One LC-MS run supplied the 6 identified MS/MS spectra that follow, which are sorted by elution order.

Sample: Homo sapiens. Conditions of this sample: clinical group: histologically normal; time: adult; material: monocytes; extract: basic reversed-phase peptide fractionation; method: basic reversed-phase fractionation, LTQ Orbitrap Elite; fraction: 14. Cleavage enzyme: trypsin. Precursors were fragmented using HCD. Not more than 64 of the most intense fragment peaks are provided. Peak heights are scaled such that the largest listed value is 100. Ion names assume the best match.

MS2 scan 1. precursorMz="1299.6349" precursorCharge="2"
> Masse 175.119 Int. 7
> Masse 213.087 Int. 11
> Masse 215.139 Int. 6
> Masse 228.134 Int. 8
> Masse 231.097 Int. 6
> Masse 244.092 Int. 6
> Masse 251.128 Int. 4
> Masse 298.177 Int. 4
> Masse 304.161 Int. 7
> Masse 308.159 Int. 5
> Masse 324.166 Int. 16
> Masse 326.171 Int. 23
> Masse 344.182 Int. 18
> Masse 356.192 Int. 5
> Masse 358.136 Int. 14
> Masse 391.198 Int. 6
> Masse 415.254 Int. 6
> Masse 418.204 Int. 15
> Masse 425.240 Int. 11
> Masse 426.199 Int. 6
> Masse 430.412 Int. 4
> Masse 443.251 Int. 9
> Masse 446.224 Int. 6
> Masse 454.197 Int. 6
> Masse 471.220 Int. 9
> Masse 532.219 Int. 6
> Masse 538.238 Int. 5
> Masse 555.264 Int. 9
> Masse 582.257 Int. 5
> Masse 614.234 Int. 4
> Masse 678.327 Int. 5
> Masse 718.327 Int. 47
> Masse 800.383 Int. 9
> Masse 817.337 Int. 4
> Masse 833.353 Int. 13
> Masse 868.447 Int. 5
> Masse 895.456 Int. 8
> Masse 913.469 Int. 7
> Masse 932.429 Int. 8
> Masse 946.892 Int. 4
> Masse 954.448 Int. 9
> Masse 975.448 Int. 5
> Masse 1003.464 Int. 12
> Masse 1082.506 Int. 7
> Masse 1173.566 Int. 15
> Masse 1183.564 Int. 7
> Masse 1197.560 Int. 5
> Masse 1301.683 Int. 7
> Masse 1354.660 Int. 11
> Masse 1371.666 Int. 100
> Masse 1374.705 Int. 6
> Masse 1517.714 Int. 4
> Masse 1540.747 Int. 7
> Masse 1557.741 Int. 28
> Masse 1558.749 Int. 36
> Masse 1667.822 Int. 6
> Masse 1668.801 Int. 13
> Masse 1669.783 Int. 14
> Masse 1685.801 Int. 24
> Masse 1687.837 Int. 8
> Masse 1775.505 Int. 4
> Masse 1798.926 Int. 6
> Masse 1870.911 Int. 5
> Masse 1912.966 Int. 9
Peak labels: 175.119 -> y1+; 213.087 -> b2-H2O+; 215.139 -> internal TL; 228.134 -> internal VQ; 231.097 -> b2+; 244.092 -> internal QD; 304.161 -> y2+; 326.171 -> b3-H2O+; 344.182 -> b3+; 356.192 -> internal NIQ; 358.136 -> internal QDN; 415.254 -> a4+; 418.204 -> y3+; 425.240 -> b4-H2O+; 443.251 -> b4+; 471.220 -> internal QDNI; 538.238 -> y4-NH3+; 555.264 -> y4+; 718.327 -> y5+; 800.383 -> b7+; 833.353 -> y6+; 895.456 -> b8-H2O+; 913.469 -> b8+; 932.429 -> y7+; 1003.464 -> y8+; 1173.566 -> y10+; 1371.666 -> y12+; 1557.741 -> y13+; 1558.749 -> y13+ 13C; 1685.801 -> y14+
Proposed peptide: ETLVQDNIQWPTGLAVDYHNER
Estimated confidence: confident, 99%
PTMs: none; Share of listed intensity explained: 68%; Observed mass: 2597.255 Da; Residues whose order the peaks leave open: E1-T2, Q5-N7, P11-T12, G13-L14

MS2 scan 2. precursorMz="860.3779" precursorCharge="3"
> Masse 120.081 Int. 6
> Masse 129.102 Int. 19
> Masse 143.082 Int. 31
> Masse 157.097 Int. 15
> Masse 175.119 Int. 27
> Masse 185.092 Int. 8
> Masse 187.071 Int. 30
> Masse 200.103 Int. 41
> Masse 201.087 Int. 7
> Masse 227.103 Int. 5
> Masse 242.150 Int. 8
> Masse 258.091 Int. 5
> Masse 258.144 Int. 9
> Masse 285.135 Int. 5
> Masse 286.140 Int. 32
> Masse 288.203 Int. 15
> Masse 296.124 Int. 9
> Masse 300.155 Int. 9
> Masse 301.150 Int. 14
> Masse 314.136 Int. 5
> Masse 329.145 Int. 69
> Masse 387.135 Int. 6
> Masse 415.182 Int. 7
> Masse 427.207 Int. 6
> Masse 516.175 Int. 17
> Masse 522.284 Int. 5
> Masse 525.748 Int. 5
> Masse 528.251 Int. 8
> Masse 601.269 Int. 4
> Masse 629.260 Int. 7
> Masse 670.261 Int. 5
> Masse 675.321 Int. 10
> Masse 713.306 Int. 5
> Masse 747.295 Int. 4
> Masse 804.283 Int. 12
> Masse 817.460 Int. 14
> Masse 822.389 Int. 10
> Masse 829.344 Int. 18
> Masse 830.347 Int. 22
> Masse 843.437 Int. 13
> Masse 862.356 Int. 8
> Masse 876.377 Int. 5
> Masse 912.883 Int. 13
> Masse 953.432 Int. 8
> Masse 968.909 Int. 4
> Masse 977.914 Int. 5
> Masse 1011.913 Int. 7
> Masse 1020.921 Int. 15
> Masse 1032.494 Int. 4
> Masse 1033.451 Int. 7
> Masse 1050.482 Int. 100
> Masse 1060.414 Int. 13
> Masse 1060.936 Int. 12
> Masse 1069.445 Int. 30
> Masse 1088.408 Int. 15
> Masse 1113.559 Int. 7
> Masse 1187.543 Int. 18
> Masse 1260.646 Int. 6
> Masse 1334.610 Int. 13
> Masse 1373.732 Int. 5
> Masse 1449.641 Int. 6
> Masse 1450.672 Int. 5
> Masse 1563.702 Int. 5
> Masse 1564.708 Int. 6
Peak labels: 120.081 -> Imm-F; 143.082 -> b1+; 157.097 -> internal PS-CO; 175.119 -> y1+; 185.092 -> internal PS; 187.071 -> internal GE; 200.103 -> b2+; 285.135 -> internal FH; 296.124 -> internal PSE-H2O; 300.155 -> internal GEL; 301.150 -> a3+; 314.136 -> internal PSE; 329.145 -> b3+; 415.182 -> internal PSET; 427.207 -> y3+; 525.748 -> y8++; 528.251 -> y4+; 675.321 -> y5+; 822.389 -> y6+; 862.356 -> y13++; 912.883 -> y14++; 953.432 -> y7+; 1011.913 -> y16-H2O++; 1020.921 -> y16++; 1033.451 -> y8-NH3+; 1050.482 -> y8+; 1060.936 -> y17-NH3++; 1069.445 -> y17++; 1187.543 -> y9+; 1334.610 -> y10+; 1449.641 -> y11+
Proposed peptide: [Carbamyl]-VGELPSETC[Carbamidomethyl]NDFHPMFFTHDR
Estimated confidence: confident, 99%
PTMs: carbamylation on the N-terminus and carbamidomethylation on C9; Share of listed intensity explained: 64%; Observed mass: 2578.112 Da; Residues whose order the peaks leave open: S6-E7, C9-N10, H19-D20

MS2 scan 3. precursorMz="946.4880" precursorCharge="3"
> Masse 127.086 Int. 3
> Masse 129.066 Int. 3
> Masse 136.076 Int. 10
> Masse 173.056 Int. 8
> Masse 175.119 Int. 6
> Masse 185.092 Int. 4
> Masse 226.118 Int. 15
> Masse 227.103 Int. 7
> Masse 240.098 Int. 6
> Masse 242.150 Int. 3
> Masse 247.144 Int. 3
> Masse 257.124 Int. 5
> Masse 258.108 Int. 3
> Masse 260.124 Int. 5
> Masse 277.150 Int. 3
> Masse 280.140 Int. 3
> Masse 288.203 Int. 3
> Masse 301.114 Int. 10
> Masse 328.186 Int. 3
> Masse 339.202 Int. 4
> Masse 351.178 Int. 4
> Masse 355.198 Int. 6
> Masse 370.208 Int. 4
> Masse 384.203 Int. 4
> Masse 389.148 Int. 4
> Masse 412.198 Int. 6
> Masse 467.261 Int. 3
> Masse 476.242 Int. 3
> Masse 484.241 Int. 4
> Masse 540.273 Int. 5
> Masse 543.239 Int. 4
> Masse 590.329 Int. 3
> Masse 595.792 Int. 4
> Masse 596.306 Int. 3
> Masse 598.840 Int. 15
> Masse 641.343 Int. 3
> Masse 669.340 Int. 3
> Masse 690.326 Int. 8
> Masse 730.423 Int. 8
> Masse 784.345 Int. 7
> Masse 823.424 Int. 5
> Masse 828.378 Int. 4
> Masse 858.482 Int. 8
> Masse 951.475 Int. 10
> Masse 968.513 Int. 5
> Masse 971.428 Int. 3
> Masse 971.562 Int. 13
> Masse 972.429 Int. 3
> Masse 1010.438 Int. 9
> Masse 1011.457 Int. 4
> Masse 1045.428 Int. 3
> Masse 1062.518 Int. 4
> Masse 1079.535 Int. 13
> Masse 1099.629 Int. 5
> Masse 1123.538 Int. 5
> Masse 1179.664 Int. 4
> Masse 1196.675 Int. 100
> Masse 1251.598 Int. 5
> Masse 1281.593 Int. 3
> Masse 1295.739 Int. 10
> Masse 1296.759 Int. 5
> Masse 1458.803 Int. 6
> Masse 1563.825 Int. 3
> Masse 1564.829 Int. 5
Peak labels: 136.076 -> Imm-Y; 173.056 -> b1+; 175.119 -> y1+; 226.118 -> internal QP; 227.103 -> internal PE; 242.150 -> internal LQ; 257.124 -> internal QQ; 288.203 -> y2+; 301.114 -> b2+; 339.202 -> internal PQL; 355.198 -> internal PEK; 370.208 -> internal LQQ; 467.261 -> internal PQLQ; 484.241 -> internal PEKE; 590.329 -> y10-NH3++; 596.306 -> internal PELQQ; 598.840 -> y10++; 690.326 -> b11++; 730.423 -> y6+; 784.345 -> b6+; 858.482 -> y7+; 971.562 -> y8+; 1010.438 -> b8+; 1099.629 -> y9+; 1123.538 -> b9+; 1196.675 -> y10+; 1251.598 -> b10+; 1295.739 -> y11+; 1458.803 -> y12+
Proposed peptide: [Carbamyl]-EQPEKEPELQQYVPQLQNNTILR
Estimated confidence: confident, 99%
PTMs: carbamylation on the N-terminus; Share of listed intensity explained: 66%; Observed mass: 2836.442 Da; Residues whose order the peaks leave open: P3-E6, P7-E8, N18-I21

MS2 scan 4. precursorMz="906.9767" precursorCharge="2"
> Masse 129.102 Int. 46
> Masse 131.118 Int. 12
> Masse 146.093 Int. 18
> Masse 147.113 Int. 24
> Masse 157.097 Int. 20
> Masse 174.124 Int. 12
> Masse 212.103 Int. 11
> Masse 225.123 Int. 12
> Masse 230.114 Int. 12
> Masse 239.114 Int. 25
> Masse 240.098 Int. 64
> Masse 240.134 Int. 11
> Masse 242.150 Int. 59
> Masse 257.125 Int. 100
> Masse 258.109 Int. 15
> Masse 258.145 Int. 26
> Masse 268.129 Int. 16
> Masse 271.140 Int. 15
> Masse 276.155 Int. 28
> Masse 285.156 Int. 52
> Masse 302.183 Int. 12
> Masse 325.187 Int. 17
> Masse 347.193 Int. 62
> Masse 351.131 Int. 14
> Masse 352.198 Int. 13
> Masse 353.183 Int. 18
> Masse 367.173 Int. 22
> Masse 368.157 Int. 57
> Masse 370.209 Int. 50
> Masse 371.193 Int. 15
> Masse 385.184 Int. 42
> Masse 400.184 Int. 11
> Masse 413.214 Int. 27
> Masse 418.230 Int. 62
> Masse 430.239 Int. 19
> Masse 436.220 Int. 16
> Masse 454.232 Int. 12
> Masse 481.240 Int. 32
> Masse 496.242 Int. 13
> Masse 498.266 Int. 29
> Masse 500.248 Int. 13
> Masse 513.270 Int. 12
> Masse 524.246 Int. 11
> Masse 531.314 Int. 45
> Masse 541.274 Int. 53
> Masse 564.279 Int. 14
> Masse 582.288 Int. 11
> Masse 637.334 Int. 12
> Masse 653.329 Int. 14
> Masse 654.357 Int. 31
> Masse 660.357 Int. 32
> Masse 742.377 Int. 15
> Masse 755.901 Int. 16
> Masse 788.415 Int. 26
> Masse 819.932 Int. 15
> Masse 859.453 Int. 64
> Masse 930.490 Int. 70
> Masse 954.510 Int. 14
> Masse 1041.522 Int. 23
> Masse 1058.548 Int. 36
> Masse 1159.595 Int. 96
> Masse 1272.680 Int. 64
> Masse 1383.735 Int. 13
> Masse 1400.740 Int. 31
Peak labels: 129.102 -> a1+; 147.113 -> y1+; 157.097 -> b1+; 212.103 -> internal TQ-H2O; 230.114 -> internal TQ; 240.098 -> internal QE-H2O; 242.150 -> internal QL; 257.125 -> internal QQ; 258.109 -> internal QE; 258.145 -> y2-H2O+; 268.129 -> b2-NH3+; 271.140 -> internal QAA; 276.155 -> y2+; 285.156 -> b2+; 347.193 -> y3+; 353.183 -> internal QEL-H2O; 370.209 -> internal QQL; 371.193 -> internal QEL; 385.184 -> internal QQQ; 400.184 -> internal AAQE; 413.214 -> b3+; 418.230 -> y4+; 498.266 -> internal QQQL; 524.246 -> b4-NH3+; 531.314 -> y5+; 541.274 -> b4+; 637.334 -> b5-NH3+; 654.357 -> b5+; 660.357 -> y6+; 755.901 -> y14-H2O++; 788.415 -> y7+; 819.932 -> y15-H2O++; 859.453 -> y8+; 930.490 -> y9+; 1041.522 -> y10-NH3+; 1058.548 -> y10+; 1159.595 -> y11+; 1272.680 -> y12+; 1400.740 -> y13+
Proposed peptide: [Carbamyl]-LQQQLTQAAQELAAEK
Estimated confidence: confident, 99%
PTMs: carbamylation on the N-terminus; Share of listed intensity explained: 77%; Observed mass: 1811.939 Da; Residues whose order the peaks leave open: none

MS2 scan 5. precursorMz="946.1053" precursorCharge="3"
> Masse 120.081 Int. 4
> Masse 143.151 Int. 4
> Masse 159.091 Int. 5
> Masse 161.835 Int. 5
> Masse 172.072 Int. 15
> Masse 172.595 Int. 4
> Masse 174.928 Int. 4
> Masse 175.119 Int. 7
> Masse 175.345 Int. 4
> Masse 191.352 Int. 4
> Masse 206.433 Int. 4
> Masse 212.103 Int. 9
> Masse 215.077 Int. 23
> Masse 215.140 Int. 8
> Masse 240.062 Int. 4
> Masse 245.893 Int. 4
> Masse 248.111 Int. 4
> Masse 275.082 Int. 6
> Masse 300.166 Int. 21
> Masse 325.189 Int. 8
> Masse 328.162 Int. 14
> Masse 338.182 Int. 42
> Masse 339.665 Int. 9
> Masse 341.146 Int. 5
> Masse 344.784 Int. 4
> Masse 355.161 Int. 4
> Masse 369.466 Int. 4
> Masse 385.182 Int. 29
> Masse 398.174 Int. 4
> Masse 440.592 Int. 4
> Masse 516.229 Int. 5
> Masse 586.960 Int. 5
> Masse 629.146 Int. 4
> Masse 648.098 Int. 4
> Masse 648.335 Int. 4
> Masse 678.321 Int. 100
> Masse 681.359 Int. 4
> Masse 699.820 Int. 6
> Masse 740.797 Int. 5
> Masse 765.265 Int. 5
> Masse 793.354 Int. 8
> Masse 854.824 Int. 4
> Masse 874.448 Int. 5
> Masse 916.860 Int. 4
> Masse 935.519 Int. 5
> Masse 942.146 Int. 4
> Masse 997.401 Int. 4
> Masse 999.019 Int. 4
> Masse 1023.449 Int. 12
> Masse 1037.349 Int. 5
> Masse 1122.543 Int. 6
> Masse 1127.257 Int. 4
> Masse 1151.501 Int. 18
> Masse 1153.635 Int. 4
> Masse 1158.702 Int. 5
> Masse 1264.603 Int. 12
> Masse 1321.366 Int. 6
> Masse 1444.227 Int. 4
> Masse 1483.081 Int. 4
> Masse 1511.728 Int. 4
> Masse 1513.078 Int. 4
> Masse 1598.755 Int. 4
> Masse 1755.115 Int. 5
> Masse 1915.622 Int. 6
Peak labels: 175.119 -> y1+; 215.077 -> b2+; 215.140 -> internal TL; 275.082 -> internal NC[Carbamidomethyl]; 300.166 -> a3+; 328.162 -> b3+; 338.182 -> y2+; 339.665 -> y6++; 341.146 -> internal DPGA; 385.182 -> b4+; 516.229 -> b5+; 678.321 -> y6+; 793.354 -> y7+; 1023.449 -> y9+; 1151.501 -> y10+; 1264.603 -> y11+
Proposed peptide: [Carbamyl]-GNLGMNC[Carbamidomethyl]QQALQTLIQETDPGADYR
Estimated confidence: fairly confident, 90%
PTMs: carbamylation on the N-terminus and carbamidomethylation on C7; Share of listed intensity explained: 58%; Observed mass: 2835.294 Da; Residues whose order the peaks leave open: G1-N2, N6-L14, E17-T18, P20-D23

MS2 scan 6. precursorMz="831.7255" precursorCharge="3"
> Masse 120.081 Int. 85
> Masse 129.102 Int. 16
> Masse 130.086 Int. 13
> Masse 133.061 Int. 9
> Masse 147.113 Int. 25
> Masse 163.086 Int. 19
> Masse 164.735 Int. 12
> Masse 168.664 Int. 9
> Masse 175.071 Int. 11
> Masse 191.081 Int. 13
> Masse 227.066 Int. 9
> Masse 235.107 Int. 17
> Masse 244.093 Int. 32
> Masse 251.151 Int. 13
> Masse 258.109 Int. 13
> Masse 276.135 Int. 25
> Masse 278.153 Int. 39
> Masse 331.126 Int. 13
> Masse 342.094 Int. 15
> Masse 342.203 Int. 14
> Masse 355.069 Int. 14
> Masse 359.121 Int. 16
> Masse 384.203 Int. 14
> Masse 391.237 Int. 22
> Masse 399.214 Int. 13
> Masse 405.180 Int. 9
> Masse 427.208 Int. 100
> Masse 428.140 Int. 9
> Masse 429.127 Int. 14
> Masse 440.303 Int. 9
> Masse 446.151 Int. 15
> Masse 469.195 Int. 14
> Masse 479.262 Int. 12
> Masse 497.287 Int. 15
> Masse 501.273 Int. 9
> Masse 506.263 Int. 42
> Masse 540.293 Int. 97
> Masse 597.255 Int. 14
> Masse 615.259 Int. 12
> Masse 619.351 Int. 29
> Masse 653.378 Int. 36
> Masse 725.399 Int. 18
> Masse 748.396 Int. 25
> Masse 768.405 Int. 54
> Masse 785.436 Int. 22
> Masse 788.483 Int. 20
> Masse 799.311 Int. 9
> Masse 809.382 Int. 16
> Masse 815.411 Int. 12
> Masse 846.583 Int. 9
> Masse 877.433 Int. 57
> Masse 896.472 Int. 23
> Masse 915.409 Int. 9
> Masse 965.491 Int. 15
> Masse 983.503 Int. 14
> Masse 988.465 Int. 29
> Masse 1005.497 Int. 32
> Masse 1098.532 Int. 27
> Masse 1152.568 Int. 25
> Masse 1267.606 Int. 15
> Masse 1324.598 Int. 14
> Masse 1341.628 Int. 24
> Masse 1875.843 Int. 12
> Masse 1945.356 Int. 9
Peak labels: 120.081 -> Imm-F; 129.102 -> y1-H2O+; 130.086 -> y1-NH3+; 147.113 -> y1+; 163.086 -> a1+; 191.081 -> b1+; 244.093 -> internal DQ; 251.151 -> internal HL; 258.109 -> internal QE; 276.135 -> internal FQ; 278.153 -> y2+; 331.126 -> internal DQS; 342.203 -> internal LLD; 359.121 -> internal DQD; 391.237 -> y3+; 399.214 -> a3+; 405.180 -> internal FQE; 427.208 -> b3+; 446.151 -> internal DQSD; 479.262 -> internal HLLD; 506.263 -> y4+; 540.293 -> b4+; 619.351 -> y5+; 653.378 -> b5+; 748.396 -> y6+; 768.405 -> b6+; 877.433 -> y7+; 896.472 -> b7+; 965.491 -> b8-H2O+; 983.503 -> b8+; 988.465 -> y8-NH3+; 1005.497 -> y8+; 1098.532 -> b9+; 1152.568 -> y9+; 1267.606 -> y10+; 1324.598 -> b11-NH3+; 1341.628 -> b11+
Proposed peptide: [Carbamyl]-FVHLLDQSDQDFQEELDLMK
Estimated confidence: confident, 99%
PTMs: carbamylation on the N-terminus; Share of listed intensity explained: 76%; Observed mass: 2492.155 Da; Residues whose order the peaks leave open: V2-H3